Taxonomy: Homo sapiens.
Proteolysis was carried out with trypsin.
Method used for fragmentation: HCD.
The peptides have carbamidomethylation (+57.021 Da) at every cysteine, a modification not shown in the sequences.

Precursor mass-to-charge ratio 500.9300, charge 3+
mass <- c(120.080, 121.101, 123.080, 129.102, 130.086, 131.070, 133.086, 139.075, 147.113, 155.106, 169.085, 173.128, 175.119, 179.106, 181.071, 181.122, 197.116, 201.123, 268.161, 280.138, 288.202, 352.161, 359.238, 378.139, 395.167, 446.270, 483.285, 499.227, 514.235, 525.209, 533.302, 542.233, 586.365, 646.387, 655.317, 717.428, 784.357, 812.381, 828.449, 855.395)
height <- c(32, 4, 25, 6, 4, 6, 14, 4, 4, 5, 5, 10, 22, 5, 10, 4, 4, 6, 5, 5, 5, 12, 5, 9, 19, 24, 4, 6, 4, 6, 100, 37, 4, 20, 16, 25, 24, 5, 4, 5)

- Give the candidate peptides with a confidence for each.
  * [Carbamyl]-HVDFLEAISSALR: 99%

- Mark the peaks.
  - 120.080: immonium F
- 173.128: internal-IS-CO
- 175.119: y1
- 181.071: b1
- 201.123: internal-IS
- 280.138: b2
- 288.202: y2
- 359.238: y3
- 395.167: b3
- 446.270: y4
- 514.235: a4
- 533.302: y5
- 542.233: b4
- 646.387: y6
- 655.317: b5
- 717.428: y7
- 784.357: b6
- 828.449: y8-H2O
- 855.395: b7

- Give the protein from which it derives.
  HEAT repeat-containing protein 3 (HEATR3, Q7Z4Q2), residues 508 to 520.

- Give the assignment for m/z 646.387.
  The peak at m/z 646.387 is assigned to y6, which represents the last 6 residues (ISSALR), charge 1+.

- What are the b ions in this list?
  b1, b2, b3, b4, b5, b6 and b7.

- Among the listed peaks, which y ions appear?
  y1, y2, y3, y4, y5, y6 and y7.